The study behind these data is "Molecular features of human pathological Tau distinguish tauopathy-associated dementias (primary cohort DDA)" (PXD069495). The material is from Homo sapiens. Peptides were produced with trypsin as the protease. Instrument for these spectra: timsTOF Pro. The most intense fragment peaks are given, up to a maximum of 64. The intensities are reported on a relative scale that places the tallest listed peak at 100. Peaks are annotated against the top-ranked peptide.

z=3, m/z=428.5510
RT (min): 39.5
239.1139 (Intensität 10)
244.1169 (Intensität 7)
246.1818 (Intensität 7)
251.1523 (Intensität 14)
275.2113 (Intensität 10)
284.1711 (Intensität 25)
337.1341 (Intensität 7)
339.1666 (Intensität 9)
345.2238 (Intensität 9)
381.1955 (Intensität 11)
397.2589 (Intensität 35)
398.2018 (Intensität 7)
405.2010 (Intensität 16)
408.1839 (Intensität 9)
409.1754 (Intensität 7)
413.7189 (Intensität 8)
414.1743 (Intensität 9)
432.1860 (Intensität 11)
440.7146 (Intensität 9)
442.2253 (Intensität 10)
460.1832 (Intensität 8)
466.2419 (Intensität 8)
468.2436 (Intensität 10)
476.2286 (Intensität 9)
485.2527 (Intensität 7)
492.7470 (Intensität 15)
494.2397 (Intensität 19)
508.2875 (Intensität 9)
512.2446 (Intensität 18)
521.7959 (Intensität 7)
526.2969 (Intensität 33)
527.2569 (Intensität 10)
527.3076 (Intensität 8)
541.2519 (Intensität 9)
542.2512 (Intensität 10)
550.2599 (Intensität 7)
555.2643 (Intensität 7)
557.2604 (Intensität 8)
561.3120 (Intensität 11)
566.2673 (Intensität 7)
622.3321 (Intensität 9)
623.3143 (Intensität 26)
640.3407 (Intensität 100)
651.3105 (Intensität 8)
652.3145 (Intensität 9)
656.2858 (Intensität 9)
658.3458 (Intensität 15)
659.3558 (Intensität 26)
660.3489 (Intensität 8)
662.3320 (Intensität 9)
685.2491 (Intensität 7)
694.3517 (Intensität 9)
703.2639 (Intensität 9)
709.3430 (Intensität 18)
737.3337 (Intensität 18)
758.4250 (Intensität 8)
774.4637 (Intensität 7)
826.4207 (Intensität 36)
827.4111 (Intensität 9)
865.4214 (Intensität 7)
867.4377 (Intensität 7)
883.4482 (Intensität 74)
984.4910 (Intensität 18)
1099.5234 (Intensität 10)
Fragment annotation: 284.1711 is y2; 397.2589 is y3; 526.2969 is y4; 640.3407 is y5; 826.4207 is y6; 413.7189 is y6^2+; 883.4482 is y7; 442.2253 is y7^2+; 984.4910 is y8; 492.7470 is y8^2+; 1099.5234 is y9; 550.2599 is y9^2+; 508.2875 is y4-18; 622.3321 is y5-18; 623.3143 is y5-17; 405.2010 is y6-17^2+; 865.4214 is y7-18; 541.2519 is y9-18^2+; 251.1523 is LH internal; 460.1832 is DTGW internal; 494.2397 is NELH internal
Leading candidate: ALDTGWNELHK
P(correct): 0.99
Formula: C57H86N16O18; Calculated monoisotopic mass: 1282.6306 Da; Matched intensity: 54%; Bonds covered: 8 of 10; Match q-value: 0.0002; Source protein: Spectrin beta chain, non-erythrocytic 1 (SPTBN1, Q01082); Organism: Homo sapiens; Neutral mass: 1282.631 Da